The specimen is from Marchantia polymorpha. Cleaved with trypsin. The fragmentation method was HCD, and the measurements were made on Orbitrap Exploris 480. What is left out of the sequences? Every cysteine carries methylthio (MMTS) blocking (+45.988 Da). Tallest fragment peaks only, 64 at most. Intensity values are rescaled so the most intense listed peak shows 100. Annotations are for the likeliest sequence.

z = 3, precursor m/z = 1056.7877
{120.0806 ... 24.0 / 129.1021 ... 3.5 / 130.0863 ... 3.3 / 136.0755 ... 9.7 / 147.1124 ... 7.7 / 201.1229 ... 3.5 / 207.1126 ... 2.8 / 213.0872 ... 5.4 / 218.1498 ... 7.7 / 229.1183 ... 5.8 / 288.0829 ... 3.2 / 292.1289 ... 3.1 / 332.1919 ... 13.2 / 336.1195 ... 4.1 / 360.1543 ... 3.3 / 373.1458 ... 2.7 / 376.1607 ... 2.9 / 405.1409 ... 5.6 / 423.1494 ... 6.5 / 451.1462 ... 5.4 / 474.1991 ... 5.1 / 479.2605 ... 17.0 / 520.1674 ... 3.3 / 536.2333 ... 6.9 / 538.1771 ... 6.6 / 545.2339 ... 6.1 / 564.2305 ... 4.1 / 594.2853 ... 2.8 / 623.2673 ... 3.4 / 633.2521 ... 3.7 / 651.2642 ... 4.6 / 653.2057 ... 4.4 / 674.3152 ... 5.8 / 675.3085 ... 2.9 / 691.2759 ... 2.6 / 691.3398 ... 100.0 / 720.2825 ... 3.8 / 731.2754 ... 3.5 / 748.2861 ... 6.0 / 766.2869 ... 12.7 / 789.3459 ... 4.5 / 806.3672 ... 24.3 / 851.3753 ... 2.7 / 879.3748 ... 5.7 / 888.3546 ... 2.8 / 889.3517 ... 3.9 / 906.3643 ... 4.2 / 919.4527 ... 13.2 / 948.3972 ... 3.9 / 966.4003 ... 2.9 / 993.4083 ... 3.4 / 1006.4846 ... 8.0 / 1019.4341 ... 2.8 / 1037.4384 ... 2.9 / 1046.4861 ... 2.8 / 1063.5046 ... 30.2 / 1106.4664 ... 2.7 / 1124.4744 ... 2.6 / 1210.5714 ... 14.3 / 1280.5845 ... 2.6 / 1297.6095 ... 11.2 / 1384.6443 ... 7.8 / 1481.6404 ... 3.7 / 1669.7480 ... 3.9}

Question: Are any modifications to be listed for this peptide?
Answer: Yes, the following: deamidation on N3.

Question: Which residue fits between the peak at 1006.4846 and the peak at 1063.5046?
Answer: The residue mass of glycine (G) is 57.0215, which matches the gap of 57.0200.

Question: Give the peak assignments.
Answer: 147.1124 -> y1 +K; 218.1498 -> y2 +A; 332.1919 -> y3 +N; 479.2605 -> y4 +F; 594.2853 -> y5 +D; 691.3398 -> y6 +P; 806.3672 -> y7 +D; 919.4527 -> y8 +L; 1006.4846 -> y9 +S; 1063.5046 -> y10 +G; 1210.5714 -> y11 +F; 1297.6095 -> y12 +S; 1384.6443 -> y13 +S; 1669.7480 -> y16 +GNN; 229.1183 -> b2 +ID; 564.2305 -> b5 +N(deam)GY; 651.2642 -> b6 +S; 766.2869 -> b7 +D; 879.3748 -> b8 +L; 966.4003 -> b9 +S; 1037.4384 -> b10 +A; 1124.4744 -> b11 +S; 129.1021 -> y1-H2O; 130.0863 -> y1-NH3; 674.3152 -> y6-NH3; 789.3459 -> y7-NH3; 1046.4861 -> y10-NH3; 1280.5845 -> y12-NH3; 633.2521 -> b6-H2O; 748.2861 -> b7-H2O; 948.3972 -> b9-H2O; 1019.4341 -> b10-H2O; 1106.4664 -> b11-H2O; 201.1229 -> a2; 536.2333 -> a5; 623.2673 -> a6; 851.3753 -> a8; 213.0872 -> internal DP; 288.0829 -> internal DN(deam)G; 292.1289 -> internal SFG; 336.1195 -> internal N(deam)GY; 360.1543 -> internal PDF; 373.1458 -> internal GNNS; 376.1607 -> internal GFGN; 423.1494 -> internal N(deam)GYS; 451.1462 -> internal DN(deam)GY; 474.1991 -> internal PDFN; 545.2339 -> internal PDFNA; 120.0806 -> Imm-F; 136.0755 -> Imm-Y

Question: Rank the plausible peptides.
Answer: IDN(deam)GYSDLSASGGGGFGNNSSFGSLDPDFNAK (95%)

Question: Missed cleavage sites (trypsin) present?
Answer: None present.

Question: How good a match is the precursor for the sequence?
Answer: With a calculated m/z of 1056.7937, the error comes to -5.7 ppm.

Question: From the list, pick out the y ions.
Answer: y1, y2, y3, y4, y5, y6, y7, y8, y9, y10, y11, y12, y13 and y16.